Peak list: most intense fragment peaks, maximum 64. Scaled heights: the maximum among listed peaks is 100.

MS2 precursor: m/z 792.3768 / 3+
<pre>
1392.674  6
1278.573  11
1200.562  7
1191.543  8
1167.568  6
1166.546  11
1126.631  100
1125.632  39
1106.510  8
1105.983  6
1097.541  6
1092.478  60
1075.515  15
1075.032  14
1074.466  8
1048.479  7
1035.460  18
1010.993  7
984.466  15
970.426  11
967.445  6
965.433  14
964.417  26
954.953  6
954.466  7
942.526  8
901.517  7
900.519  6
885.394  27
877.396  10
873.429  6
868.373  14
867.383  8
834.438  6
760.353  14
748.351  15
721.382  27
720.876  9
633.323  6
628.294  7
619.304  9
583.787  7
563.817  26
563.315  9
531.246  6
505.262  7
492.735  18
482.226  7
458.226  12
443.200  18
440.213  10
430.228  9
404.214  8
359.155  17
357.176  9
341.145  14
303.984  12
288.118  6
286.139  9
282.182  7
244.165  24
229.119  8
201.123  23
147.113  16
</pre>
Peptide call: QQELEQEVLSVGASEENTGAEK, 0.99
Chemical formula: C97H159N27O42 | Matched intensity: 37% | Bond coverage: 14 of 21 | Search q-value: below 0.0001 | From protein: Nesprin-2 (SYNE2, F1MF78) | Order not fixed by the main ion series: Q1-E5, Q6-E7, G19-E21
Ions assigned:
ion	m/z
y_11	1092.478
b_7	885.394
y_9	964.417
y_10	1035.460
TGAE internal	359.155
y_1	147.113
b_8	984.466
y_7	748.351
b_7-NH3	868.373
y_13	1278.573
y_8	877.396
y_6	619.304
QEV internal	357.176
y_12	1191.543
y_11-H2O	1074.466
b_7-H2O	867.383
y_4	404.214
b_4-NH3	482.226
y_5	505.262
b_5	628.294
b_8-NH3	967.445
ASE internal	288.118
b_10-NH3	1167.568
b_9	1097.541

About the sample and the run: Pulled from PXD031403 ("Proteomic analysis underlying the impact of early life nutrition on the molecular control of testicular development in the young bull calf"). The origin of the sample is Bos taurus. Sample conditions: material: testes parenchyma. Proteins were proteolysed with trypsin. The peptide ions were fragmented by HCD; the mass spectrometer was Q Exactive.